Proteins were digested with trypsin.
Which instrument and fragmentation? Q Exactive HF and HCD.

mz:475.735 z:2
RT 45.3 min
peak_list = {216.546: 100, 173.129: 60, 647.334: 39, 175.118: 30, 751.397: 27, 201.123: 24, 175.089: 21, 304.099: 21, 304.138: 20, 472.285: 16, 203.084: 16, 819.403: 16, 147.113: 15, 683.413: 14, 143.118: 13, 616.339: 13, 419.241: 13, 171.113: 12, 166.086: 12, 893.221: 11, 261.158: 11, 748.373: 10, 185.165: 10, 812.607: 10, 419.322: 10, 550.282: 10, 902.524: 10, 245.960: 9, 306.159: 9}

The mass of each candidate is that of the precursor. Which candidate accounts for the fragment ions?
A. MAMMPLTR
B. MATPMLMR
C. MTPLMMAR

Answer B: MATPMLMR. Matched b and y ions per candidate: 3 for A, 6 for B and 1 for C.

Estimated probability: 99%
Peak annotations: a2 at 175.09, y1 at 175.12, b2 at 203.08, y2 at 306.16, y3 at 419.24, y4 at 550.28, y5 at 647.33